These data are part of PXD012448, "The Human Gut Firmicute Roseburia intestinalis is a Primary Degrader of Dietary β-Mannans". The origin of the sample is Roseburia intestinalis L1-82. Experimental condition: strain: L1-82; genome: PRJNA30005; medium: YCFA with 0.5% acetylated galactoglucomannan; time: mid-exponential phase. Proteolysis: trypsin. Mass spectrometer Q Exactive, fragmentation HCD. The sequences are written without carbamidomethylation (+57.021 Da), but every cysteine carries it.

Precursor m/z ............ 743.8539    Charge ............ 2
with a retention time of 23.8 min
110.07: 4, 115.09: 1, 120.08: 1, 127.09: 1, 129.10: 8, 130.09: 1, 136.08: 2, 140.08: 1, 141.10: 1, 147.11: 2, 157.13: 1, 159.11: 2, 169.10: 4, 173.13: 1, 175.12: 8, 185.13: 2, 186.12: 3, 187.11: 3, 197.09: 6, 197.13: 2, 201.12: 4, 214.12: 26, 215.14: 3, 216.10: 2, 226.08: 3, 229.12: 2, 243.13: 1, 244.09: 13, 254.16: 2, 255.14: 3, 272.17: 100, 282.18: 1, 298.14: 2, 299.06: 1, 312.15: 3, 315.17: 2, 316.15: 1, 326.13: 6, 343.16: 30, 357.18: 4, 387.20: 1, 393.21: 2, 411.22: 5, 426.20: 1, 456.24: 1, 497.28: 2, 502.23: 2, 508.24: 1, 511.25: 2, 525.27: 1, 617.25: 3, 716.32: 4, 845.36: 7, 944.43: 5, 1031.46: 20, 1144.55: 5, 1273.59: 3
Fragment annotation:
175.12  y1
272.17  y2
387.20  y3
502.23  y4
617.25  y5
716.32  y6
845.36  y7
944.43  y8
1031.46  y9
1144.55  y10
1273.59  y11
214.12  b2
343.16  b3
456.24  b4
254.16  y2-H2O
255.14  y2-NH3
197.09  b2-NH3
326.13  b3-NH3
525.27  b5-H2O
186.12  a2
315.17  a3
159.11  int. SV-CO
169.10  int. SV-H2O
173.13  int. IS-CO
187.11  int. SV
201.12  int. IS
215.14  int. EI-CO
216.10  int. NE-CO
226.08  int. NE-H2O
229.12  int. VE
243.13  int. EI
244.09  int. NE
298.14  int. SVE-H2O
316.15  int. SVE
357.18  int. NEI
Putative peptide: VNEISVEVDDDPR
Est. probability: 0.99
Elemental formula: C61H99N17O26; Theoretical neutral mass: 1485.6947 Da; Error: -1.0 ppm; Matched intensity: 86%; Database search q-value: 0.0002; Source protein: Aspartate carbamoyltransferase (pyrB, A0AAQ2UB41); Residues: 267-279; Protein's organism: Roseburia intestinalis; Observed mass: 1485.693 Da; Order not fixed by the main ion series: V1-N2